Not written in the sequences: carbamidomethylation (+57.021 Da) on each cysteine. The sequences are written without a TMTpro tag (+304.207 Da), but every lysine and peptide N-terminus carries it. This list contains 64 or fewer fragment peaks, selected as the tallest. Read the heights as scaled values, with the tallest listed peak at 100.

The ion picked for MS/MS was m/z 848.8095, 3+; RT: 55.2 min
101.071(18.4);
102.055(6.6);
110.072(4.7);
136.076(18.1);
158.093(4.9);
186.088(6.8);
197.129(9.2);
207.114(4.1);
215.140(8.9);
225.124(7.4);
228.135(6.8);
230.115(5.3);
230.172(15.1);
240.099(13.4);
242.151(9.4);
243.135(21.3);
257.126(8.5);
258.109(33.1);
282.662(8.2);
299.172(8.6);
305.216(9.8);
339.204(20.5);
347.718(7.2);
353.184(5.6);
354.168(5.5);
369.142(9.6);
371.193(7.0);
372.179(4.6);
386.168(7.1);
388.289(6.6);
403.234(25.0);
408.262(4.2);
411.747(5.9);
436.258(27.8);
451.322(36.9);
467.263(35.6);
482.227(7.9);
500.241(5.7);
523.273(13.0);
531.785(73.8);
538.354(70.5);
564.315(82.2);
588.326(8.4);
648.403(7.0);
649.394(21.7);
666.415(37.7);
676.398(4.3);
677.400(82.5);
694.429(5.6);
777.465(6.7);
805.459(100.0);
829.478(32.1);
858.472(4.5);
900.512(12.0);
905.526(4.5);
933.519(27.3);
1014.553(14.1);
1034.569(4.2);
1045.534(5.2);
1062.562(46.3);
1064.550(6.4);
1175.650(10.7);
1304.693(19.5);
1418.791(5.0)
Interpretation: MQLQQELELLNAYQSK (99%)
Monoisotopic mass: 2543.3915 Da; Precursor mass error: +6.0 ppm; Cleavages seen: 14 of 15; Protein: Serine/threonine-protein kinase TAO1 (Taok1, Q5F2E8); Location: 803-818; Taxon: Mus musculus; Order taken from the database: none
Fragment matches: imm(Q) (101.071); imm(E) (102.055); imm(Y) (136.076); NA-CO internal (158.093); NA internal (186.088); EL-CO internal (215.140); EL-H2O internal (225.124); LN internal (228.135); QE-CO internal (230.115); QE-H2O internal (240.099); QL internal (242.151); EL internal (243.135); QQ internal (257.126); QE internal (258.109); LNA internal (299.172); intact tag (305.216); QEL-H2O internal (353.184); ELE-H2O internal (354.168); QEL internal (371.193); ELE internal (372.179); QQE internal (386.168); a1 (408.262); b1 (436.258); y1 (451.322); QELE internal (500.241); y2 (538.354); b2 (564.315); y3-H2O (648.403); y3 (666.415); b3 (677.400); a4 (777.465); b4 (805.459); y4 (829.478); y5 (900.512); a5 (905.526); b5 (933.519); y6 (1014.553); a6 (1034.569); b6-NH3 (1045.534); b6 (1062.562); b7 (1175.650); b8 (1304.693)

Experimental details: Sampled organism(s): Mus musculus. Conditions of this sample: material: medial prefrontal cortex. Protein digestion was performed with trypsin. Note that the instrument was Orbitrap Fusion Lumos.